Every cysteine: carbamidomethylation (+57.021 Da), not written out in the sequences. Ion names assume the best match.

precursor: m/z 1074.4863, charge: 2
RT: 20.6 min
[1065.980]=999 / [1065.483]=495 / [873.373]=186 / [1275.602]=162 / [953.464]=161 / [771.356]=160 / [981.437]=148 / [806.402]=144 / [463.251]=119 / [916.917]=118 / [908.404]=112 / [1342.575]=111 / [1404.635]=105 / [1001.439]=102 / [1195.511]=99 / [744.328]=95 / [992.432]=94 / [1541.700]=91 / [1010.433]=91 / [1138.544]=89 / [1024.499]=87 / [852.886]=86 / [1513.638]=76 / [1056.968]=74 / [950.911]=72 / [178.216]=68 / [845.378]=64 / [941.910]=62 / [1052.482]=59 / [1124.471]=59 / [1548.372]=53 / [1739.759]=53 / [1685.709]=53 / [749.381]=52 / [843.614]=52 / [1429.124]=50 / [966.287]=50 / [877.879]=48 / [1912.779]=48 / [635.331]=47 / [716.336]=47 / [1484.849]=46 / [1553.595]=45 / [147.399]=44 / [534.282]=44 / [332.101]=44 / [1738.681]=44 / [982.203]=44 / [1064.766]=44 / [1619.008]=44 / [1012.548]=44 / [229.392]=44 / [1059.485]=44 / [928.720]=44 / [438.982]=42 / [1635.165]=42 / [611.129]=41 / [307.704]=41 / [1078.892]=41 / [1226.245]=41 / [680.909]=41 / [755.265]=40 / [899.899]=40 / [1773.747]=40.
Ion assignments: 463.251 y4 | 534.282 y5 | 635.331 y6 | 749.381 y7 | 806.402 y8 | 953.464 y9 | 1024.499 y10 | 1138.544 y11 | 1275.602 y12 | 1404.635 y13 | 1541.700 y14 | 771.356 y14++ | 852.886 y15++ | 916.917 y16++ | 981.437 y17++ | 744.328 b6 | 873.373 b7 | 1010.433 b8 | 1124.471 b9 | 1195.511 b10 | 1342.575 b11 | 1513.638 b13 | 1685.709 b15 | 950.911 b17++ | 1001.439 b18++ | 908.404 y16-NH3++ | 877.879 b16-H2O++ | 941.910 b17-H2O++ | 716.336 a6 | 845.378 a7 | 1065.483 precursor-H2O++ | 1065.980 precursor-NH3++
Best candidate: SVEQYHEHNAFGNTASQTK (prob. 99%)
Modifications: none | Formula: C91H134N28O33 | Theoretical neutral mass: 2146.9668 Da | Explained intensity: 74% | Measured neutral mass: 2146.958 Da | Order taken from the database: S1-V2, S16-Q17

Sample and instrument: These are HCD spectra. No biological sample was used; the peptides were synthesised.